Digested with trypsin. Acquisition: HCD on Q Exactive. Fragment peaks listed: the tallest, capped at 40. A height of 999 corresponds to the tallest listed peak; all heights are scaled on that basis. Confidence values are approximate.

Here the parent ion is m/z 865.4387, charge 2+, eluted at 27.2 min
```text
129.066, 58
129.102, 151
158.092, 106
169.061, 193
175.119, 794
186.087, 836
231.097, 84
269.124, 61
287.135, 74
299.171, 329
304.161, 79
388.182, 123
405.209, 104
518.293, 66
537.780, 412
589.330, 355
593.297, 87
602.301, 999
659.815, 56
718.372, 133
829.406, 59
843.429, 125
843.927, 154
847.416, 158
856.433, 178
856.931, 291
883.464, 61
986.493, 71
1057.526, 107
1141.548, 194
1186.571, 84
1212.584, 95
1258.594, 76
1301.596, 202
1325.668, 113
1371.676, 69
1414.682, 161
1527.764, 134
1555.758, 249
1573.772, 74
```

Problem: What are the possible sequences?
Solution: GQILDEAREEALTER
Estimated probability: 99%

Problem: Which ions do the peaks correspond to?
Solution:
m/z 158.092: a2
m/z 169.061: b2-NH3
m/z 175.119: y1
m/z 186.087: b2
m/z 231.097: internal-TE
m/z 287.135: y2-NH3
m/z 299.171: b3
m/z 304.161: y2
m/z 388.182: y3-NH3
m/z 405.209: y3
m/z 518.293: y4
m/z 537.780: y9++
m/z 589.330: y5
m/z 593.297: y10-H2O++
m/z 602.301: y10++
m/z 659.815: y11++
m/z 718.372: y6
m/z 829.406: y7-H2O
m/z 847.416: y7
m/z 856.433: prec-H2O++
m/z 856.931: prec-NH3++
m/z 883.464: b8
m/z 986.493: y8-NH3
m/z 1057.526: y9-NH3
m/z 1141.548: b10
m/z 1186.571: y10-NH3
m/z 1212.584: b11
m/z 1301.596: y11-NH3
m/z 1325.668: b12
m/z 1414.682: y12-NH3
m/z 1527.764: y13-NH3
m/z 1555.758: b14

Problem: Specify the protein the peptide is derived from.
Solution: ATP synthase subunit b (atpF, B6EHU1), residues 84 to 98.